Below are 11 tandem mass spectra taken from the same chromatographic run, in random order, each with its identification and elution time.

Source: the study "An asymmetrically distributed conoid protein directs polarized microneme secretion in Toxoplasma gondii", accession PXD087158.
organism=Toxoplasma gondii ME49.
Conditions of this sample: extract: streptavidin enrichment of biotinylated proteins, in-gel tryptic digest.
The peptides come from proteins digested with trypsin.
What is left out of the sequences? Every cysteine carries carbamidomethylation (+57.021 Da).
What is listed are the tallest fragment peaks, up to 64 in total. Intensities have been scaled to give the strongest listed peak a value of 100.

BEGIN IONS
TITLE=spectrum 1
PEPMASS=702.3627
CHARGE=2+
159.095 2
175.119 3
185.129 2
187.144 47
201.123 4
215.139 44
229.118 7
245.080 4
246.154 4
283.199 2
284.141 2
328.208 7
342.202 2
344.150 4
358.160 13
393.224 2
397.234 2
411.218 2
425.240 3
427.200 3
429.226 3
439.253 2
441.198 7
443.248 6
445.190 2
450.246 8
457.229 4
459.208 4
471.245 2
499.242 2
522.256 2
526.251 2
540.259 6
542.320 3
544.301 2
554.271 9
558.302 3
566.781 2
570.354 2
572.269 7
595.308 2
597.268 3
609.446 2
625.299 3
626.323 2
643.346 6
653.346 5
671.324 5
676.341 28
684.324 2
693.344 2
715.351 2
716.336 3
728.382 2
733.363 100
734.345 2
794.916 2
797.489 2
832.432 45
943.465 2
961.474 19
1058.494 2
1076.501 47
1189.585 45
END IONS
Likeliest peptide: TLLDEVGPEGFAR
Match probability: 0.99
Runners-up: -
Peak identities:
ion	m/z
y1	175.119
a2	187.144
LD-28 internal	201.123
b2	215.139
LD internal	229.118
y2	246.154
LLD internal	342.202
LDE internal	358.160
y3	393.224
b4-18	425.240
b4	443.248
y4	450.246
LDEV internal	457.229
LLDE internal	471.245
b6-18	653.346
y6	676.341
y7-18	715.351
y7-17	716.336
b7	728.382
y7	733.363
y8	832.432
y9-18	943.465
y9	961.474
y10-18	1058.494
y10	1076.501
y11	1189.585
tR = 60.6 min

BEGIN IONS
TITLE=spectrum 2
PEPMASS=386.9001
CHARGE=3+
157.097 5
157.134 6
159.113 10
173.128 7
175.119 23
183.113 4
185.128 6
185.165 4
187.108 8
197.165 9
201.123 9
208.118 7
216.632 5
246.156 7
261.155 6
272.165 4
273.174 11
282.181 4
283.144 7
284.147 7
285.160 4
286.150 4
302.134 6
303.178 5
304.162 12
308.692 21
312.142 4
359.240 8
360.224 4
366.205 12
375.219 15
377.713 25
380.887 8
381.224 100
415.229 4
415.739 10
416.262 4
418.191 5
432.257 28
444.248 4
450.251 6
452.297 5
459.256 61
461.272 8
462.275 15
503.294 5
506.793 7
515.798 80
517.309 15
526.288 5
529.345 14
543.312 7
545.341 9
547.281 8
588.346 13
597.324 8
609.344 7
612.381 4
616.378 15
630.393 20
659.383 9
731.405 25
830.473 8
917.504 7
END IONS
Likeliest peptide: KLSVDALKER
Match probability: 0.99
Runners-up: -
Peak identities:
ion	m/z
AL-28 internal	157.134
SV-28 internal	159.113
LS-28 internal	173.128
y1	175.119
LS-18 internal	183.113
AL internal	185.128
SV internal	187.108
LS internal	201.123
y3-17^2+	208.118
y3^2+	216.632
y4^2+	273.174
y2-18	286.150
SVD internal	302.134
y2	304.162
y5^2+	308.692
y6^2+	366.205
precursor-17^3+	381.224
y3-17	415.229
y7^2+	415.739
y3	432.257
y8-18^2+	450.251
y8^2+	459.256
y9-18^2+	506.793
y9^2+	515.798
b5-17	526.288
b5	543.312
y4	545.341
b6-17	597.324
y5	616.378
y6	731.405
y7	830.473
y8	917.504
tR = 17.8 min

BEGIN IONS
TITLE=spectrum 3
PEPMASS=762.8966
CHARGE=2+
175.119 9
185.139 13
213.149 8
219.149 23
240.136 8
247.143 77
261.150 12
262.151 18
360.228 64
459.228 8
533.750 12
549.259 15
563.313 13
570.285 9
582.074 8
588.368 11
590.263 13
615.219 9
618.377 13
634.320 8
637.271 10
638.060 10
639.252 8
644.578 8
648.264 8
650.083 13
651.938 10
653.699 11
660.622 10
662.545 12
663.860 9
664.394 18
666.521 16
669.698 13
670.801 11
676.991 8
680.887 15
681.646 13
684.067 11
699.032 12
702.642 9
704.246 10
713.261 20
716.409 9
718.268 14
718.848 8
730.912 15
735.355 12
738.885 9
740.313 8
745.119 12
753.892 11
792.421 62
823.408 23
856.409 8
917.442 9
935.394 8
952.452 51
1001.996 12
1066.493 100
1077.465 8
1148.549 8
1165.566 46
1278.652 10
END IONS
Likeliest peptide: VFLVNCGATTTVSR
Match probability: 0.99
Runners-up: -
Peak identities:
ion	m/z
y1	175.119
a2	219.149
b2	247.143
y2	262.151
b3	360.228
y10^2+	533.750
y5	563.313
precursor-18^2+	753.892
y8	792.421
y9	952.452
y10	1066.493
y11	1165.566
y12	1278.652
tR = 41.6 min

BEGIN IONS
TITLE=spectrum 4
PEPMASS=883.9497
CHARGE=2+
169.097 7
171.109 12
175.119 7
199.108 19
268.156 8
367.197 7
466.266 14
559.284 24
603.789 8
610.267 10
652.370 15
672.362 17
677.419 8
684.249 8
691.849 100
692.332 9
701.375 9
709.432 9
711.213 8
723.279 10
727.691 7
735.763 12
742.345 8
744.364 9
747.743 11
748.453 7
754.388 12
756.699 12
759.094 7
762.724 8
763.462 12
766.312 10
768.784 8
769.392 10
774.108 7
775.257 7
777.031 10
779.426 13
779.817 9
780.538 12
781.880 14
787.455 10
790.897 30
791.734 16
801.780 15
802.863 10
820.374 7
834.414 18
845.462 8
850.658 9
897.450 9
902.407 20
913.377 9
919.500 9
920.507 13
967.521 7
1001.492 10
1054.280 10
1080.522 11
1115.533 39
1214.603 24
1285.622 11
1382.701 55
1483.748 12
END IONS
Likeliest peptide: VSPTPAVNVDDLPASER
Match probability: 0.99
Runners-up: -
Peak identities:
ion	m/z
b2-18	169.097
y1	175.119
PT internal	199.108
b4-18	367.197
PTPAV internal	466.266
y5	559.284
b7	652.370
y6	672.362
y13^2+	691.849
y7-18	769.392
y15-18^2+	781.880
y15^2+	790.897
y16^2+	834.414
y8	902.407
y9	1001.492
y10	1115.533
y11	1214.603
y12	1285.622
y13	1382.701
y14	1483.748
tR = 45.0 min

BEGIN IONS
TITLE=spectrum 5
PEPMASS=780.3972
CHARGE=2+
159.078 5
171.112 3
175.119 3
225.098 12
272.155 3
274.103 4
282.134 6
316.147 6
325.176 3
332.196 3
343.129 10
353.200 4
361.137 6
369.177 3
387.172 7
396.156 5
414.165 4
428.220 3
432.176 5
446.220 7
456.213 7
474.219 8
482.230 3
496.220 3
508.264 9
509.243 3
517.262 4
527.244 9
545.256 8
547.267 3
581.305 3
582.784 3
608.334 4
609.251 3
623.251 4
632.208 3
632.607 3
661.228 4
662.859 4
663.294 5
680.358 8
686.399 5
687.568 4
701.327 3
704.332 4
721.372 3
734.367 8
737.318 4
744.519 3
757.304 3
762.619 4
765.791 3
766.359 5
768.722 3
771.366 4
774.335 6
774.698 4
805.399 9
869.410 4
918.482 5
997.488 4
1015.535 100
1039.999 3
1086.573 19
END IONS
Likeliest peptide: SASDLAPLAACVQTR
Match probability: 0.98
Runners-up: -
Peak identities:
ion	m/z
b2	159.078
y1	175.119
ASD internal	274.103
b4-18	343.129
b4	361.137
b5-18	456.213
b5	474.219
a6	517.262
b6-18	527.244
b6	545.256
y6	734.367
y7	805.399
y8	918.482
y9	1015.535
y10	1086.573
tR = 45.9 min

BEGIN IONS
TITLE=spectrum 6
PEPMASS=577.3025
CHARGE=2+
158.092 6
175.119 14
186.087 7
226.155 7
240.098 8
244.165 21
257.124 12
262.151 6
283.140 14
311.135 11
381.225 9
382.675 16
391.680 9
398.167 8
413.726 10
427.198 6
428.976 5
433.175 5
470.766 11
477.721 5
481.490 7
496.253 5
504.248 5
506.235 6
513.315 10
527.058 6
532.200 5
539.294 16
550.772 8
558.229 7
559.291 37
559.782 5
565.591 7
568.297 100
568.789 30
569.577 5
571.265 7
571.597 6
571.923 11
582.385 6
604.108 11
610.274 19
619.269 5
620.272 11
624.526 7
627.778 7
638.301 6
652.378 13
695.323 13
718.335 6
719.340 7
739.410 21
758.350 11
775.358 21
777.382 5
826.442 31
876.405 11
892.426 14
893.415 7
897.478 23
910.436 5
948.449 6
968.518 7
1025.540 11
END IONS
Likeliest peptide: QGAASSLSAHPK
Match probability: 0.99
Runners-up: -
Peak identities:
ion	m/z
a2	158.092
b2	186.087
y2-18	226.155
b3-17	240.098
y2	244.165
b3	257.124
b4-17	311.135
y3	381.225
b5-17	398.167
y8^2+	413.726
b11^2+	504.248
y5	539.294
precursor-18^2+	568.297
precursor-17^2+	568.789
y6	652.378
y7	739.410
y8	826.442
b10-18	892.426
b10-17	893.415
y9	897.478
b10	910.436
y10	968.518
y11	1025.540
tR = 10.4 min

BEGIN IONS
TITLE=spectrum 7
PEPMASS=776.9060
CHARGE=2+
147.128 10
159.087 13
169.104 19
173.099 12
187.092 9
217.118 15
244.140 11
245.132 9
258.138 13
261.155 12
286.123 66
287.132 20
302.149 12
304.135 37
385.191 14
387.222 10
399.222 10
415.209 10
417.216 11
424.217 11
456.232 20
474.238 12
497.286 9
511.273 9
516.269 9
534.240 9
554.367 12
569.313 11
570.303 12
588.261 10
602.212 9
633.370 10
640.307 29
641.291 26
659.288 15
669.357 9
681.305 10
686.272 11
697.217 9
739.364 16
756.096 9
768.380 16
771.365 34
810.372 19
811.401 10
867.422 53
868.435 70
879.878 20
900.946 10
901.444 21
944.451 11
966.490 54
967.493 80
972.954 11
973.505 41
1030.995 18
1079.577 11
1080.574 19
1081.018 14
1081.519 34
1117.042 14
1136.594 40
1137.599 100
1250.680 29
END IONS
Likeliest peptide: ATMLGIVGAVSEYNK
Match probability: 0.99
Runners-up: -
Peak identities:
ion	m/z
y2	261.155
b3-18	286.123
b3	304.135
b4	417.216
y3	424.217
b5-18	456.232
b5	474.238
b6-18	569.313
y6	739.364
y8	867.422
y9	966.490
y10	1079.577
y11	1136.594
tR = 64.0 min

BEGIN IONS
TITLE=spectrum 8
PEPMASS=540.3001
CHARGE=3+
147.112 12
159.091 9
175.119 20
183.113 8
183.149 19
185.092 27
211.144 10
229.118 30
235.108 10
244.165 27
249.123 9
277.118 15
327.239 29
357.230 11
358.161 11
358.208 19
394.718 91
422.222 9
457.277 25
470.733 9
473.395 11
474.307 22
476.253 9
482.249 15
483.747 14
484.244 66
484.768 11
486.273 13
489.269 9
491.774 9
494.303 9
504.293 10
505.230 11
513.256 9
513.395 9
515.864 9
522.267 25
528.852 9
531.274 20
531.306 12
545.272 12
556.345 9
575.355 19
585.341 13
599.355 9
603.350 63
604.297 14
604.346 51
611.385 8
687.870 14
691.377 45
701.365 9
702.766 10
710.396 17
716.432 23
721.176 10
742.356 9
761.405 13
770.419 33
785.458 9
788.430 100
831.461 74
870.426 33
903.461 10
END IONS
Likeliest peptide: KVVFELDPSFVNPK
Match probability: 0.99
Runners-up: -
Peak identities:
ion	m/z
y1	147.112
PS internal	185.092
b2-17	211.144
LD internal	229.118
SF internal	235.108
y2	244.165
FE-28 internal	249.123
FE internal	277.118
b3	327.239
ELD internal	358.161
y3	358.208
y7^2+	394.718
y4	457.277
b4	474.307
VFEL internal	489.269
FELD internal	505.230
PSFVN internal	545.272
a5	575.355
b5-18	585.341
b5	603.350
y5	604.346
y6	691.377
b6	716.432
y7-18	770.419
y7	788.430
b7	831.461
y8	903.461
tR = 58.1 min

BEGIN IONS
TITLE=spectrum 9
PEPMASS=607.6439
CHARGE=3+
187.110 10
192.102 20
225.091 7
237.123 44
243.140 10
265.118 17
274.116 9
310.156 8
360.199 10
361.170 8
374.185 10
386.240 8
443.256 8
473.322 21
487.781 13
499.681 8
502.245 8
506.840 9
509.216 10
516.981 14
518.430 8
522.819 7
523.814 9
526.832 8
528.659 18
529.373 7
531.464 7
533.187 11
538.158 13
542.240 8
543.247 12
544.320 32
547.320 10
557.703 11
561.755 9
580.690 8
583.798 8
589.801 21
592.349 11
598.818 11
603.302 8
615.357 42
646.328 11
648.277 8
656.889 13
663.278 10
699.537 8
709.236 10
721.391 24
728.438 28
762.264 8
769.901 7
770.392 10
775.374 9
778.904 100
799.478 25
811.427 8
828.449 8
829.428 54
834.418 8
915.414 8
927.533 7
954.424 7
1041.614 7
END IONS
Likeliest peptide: YTDEEAANKALAALQGR
Match probability: 0.99
Runners-up: -
Peak identities:
ion	m/z
a2	237.123
b2	265.118
y3	360.199
y5	544.320
y12^2+	592.349
y6	615.357
y14^2+	721.391
y7	728.438
y15-18^2+	769.901
y15-17^2+	770.392
y15^2+	778.904
y8	799.478
y16^2+	829.428
y10	1041.614
tR = 50.8 min

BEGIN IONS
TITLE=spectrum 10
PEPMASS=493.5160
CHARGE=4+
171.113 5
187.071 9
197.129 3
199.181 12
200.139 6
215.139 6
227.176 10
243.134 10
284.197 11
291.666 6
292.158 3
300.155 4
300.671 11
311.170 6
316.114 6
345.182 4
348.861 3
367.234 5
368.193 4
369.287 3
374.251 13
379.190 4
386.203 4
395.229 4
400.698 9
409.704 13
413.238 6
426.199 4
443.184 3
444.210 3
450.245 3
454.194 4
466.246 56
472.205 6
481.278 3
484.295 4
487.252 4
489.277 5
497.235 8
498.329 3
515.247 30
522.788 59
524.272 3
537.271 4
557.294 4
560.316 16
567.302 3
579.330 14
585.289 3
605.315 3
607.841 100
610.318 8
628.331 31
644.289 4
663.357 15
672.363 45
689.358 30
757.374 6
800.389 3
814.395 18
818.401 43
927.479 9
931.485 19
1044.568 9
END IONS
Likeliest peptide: AKGEELEGLLLEEADARK
Match probability: 0.99
Runners-up: -
Peak identities:
ion	m/z
GL internal	171.113
GE internal	187.071
LL-28 internal	199.181
b2	200.139
EL-28 internal	215.139
LL internal	227.176
EL internal	243.134
GLL internal	284.197
LEG internal	300.155
y8^3+	311.170
GEE internal	316.114
y6^2+	345.182
y9^3+	348.861
b4-18	368.193
y3	374.251
b7^2+	379.190
b4	386.203
y7-18^2+	400.698
y7^2+	409.704
LEGL internal	413.238
KGEE internal	444.210
y8^2+	466.246
a5	487.252
y4	489.277
b5-18	497.235
b5	515.247
y9^2+	522.788
y5	560.316
y10^2+	579.330
y11^2+	607.841
b6-18	610.318
b6	628.331
y12-18^2+	663.357
y12^2+	672.363
y6	689.358
b7	757.374
y7-18	800.389
b8	814.395
y7	818.401
b9	927.479
y8	931.485
y9	1044.568
tR = 51.0 min

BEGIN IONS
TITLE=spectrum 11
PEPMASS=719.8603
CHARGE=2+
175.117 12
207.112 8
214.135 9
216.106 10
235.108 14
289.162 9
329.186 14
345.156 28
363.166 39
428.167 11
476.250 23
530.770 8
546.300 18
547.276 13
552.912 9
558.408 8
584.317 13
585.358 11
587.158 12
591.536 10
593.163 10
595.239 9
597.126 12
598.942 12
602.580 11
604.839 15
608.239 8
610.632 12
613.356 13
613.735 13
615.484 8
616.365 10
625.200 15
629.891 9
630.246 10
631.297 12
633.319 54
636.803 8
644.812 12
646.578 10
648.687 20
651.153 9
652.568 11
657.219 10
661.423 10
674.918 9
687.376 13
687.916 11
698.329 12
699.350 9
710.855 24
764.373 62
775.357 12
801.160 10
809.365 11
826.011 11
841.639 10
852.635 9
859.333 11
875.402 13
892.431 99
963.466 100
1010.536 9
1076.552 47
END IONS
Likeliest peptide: FSQLAQMSGSLGGR
Match probability: 0.99
Runners-up: -
Peak identities:
ion	m/z
y1	175.117
a2	207.112
b2	235.108
y3	289.162
b3-18	345.156
b3	363.166
b4	476.250
y6	546.300
precursor-18^2+	710.855
y8	764.373
b8-18	875.402
y9	892.431
y10	963.466
y11	1076.552
tR = 43.8 min